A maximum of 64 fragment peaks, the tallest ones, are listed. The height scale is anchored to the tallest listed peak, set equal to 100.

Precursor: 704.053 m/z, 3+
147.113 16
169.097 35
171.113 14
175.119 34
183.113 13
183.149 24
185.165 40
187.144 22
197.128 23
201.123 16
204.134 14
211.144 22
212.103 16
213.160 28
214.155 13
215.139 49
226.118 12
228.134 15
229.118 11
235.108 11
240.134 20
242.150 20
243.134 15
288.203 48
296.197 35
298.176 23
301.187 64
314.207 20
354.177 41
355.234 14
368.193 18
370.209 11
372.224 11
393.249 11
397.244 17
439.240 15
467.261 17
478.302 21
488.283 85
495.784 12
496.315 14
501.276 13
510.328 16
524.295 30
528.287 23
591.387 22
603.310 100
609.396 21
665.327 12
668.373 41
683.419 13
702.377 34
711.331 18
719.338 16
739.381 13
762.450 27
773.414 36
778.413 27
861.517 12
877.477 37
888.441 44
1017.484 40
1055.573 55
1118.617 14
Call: VLTITVPAANIEDAVN(+0.98)AELR
Match confidence: 0.99
Monoisotopic mass: 2109.1317 Da | Bond coverage: 10 of 19 | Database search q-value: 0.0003 | From protein: Trigger factor (tig, B6EHK2) | Organism: Aliivibrio salmonicida | Observed mass: 2109.137 Da
Explained peaks: 175.12 -> y1+ | 288.20 -> y2+ | 488.28 -> y4+ | 603.31 -> y5+ | 702.38 -> y6+ | 773.41 -> y7+ | 888.44 -> y8+ | 1017.48 -> y9+ | 213.16 -> b2+ | 314.21 -> b3+ | 296.20 -> b3-H2O+ | 510.33 -> b5-H2O+ | 609.40 -> b6-H2O+ | 185.17 -> a2+ | 1055.57 -> precursor++ | 240.13 -> int. PAA | 298.18 -> int. TVP | 354.18 -> int. PAAN | 370.21 -> int. AANI | 467.26 -> int. PAANI

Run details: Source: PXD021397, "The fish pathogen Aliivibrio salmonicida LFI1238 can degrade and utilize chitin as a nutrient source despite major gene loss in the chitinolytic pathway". This sample is of Aliivibrio salmonicida LFI1238 origin. Recorded for this sample: strain: LFI1238; medium: minimal medium with 1% beta-chitin as sole carbon source; time: mid-exponential phase. Peptides were produced with trypsin as the protease. Spectra from Q Exactive, fragmentation method HCD.